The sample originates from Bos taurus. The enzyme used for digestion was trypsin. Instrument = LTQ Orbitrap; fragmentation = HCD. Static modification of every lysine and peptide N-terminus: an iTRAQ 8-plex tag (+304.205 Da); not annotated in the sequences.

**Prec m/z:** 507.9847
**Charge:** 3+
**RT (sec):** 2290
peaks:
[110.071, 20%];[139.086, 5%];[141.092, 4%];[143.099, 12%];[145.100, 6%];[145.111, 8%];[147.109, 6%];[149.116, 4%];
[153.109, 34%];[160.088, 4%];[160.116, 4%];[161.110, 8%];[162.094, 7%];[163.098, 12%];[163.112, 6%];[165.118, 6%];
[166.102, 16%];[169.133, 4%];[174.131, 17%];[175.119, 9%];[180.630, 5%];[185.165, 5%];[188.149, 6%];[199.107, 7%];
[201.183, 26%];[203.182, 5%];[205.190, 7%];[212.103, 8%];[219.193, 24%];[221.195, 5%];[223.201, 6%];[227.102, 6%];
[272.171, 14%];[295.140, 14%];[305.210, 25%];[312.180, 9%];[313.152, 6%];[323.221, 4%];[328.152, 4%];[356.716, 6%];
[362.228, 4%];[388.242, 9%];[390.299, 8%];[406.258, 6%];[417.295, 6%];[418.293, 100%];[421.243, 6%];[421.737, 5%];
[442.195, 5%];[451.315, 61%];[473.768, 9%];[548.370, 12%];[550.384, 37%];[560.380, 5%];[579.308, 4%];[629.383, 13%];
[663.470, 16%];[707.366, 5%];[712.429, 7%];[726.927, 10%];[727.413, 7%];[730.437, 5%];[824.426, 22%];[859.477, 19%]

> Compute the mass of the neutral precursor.
The m/z less the proton mass (1.00728), all multiplied by 3, is 1520.932 Da.

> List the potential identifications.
{"LPNTELVK": "99%"}

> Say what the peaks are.
305.210 [cleaved tag] | 388.242 [y4-NH3²⁺] | 390.299 [a1] | 418.293 [b1] | 451.315 [y1] | 550.384 [y2] | 629.383 [b3] | 663.470 [y3] | 712.429 [b4-H2O] | 730.437 [b4] | 859.477 [b5]

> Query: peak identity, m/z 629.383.
Peak at m/z 629.383, assigned b3: the first 3 residues (LPN), charge 1+.

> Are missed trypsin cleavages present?
No.

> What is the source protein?
Ovarian and testicular apolipoprotein N (ApoN, Q68RU0), residues 180 to 187.

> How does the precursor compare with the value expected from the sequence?
Calculation gives m/z 507.9869, hence an error of -4.3 ppm.